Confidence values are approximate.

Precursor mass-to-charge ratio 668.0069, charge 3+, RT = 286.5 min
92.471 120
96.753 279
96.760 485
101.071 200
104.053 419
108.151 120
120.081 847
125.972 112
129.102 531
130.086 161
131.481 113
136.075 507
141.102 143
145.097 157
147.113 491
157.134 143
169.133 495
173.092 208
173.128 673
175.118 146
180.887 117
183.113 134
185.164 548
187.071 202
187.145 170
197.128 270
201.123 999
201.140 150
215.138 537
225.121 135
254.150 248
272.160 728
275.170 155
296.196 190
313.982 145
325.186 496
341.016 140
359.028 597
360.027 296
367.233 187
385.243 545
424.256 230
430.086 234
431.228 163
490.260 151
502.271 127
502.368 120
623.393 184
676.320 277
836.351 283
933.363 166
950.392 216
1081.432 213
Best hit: ISLALPVGAVMNC[Carbamidomethyl]ADNTGAK
Reliability: 90%
Could also be: none close
Calculated mass: 2001.0023 Da
Cleavages seen: 9 of 19
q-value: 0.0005
Neutral mass: 2000.999 Da
Stretches of unproven order: I1-S2, L3-A4, L5-V10, A14-D15, N16-T17, G18-A19
Fragment ions:
104.053,M immonium
129.102,y1-H2O
130.086,y1-NH3
147.113,y1
173.128,a2
183.113,b2-H2O
201.123,b2
254.150,int PVG
272.160,int SLA
275.170,y3
296.196,b3-H2O
325.186,int PVGA
367.233,b4-H2O
385.243,b4
424.256,int PVGAV
490.260,y5
676.320,y7
836.351,y8
933.363,y9-NH3
950.392,y9
1081.432,y10

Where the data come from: The biological material was derived from Trichoplax sp. H2. The sample: material: whole animals. Protein cleavage by trypsin. Acquired on Q Exactive with HCD.